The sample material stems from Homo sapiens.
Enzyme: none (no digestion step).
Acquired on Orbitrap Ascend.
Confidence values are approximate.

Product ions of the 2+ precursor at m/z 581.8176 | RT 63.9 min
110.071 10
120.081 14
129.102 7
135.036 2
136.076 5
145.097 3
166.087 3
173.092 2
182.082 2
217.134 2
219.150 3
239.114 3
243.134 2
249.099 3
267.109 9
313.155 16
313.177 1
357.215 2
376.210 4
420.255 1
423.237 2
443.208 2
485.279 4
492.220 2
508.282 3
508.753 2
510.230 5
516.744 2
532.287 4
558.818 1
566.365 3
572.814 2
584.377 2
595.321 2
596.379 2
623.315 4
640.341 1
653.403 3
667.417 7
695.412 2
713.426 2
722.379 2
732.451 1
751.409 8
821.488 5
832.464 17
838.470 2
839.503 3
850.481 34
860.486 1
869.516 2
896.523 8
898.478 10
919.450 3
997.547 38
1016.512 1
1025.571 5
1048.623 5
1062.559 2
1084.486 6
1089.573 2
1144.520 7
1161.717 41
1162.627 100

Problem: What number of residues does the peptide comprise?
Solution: The peptide is 9 residues long.

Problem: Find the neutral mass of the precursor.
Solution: Mass (neutral) 1161.621 Da, computed as (m/z − 1.00728) × 2.

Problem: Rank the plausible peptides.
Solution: HEKDIKVFF
Confidence: 99%

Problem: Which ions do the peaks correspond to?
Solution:
y1 166.087
y2 313.155
y5 653.403
y7 896.523
y8 1025.571
b2 267.109
b4 510.230
b5 623.315
b6 751.409
b6++ 376.210
b7 850.481
b8 997.547
b2-H2O 249.099
b4-H2O 492.220
b7-H2O 832.464
a2 239.114
a5 595.321
parent-H2O++ 572.814
parent 1162.627
internal KDI 357.215
immonium H 110.071
immonium F 120.081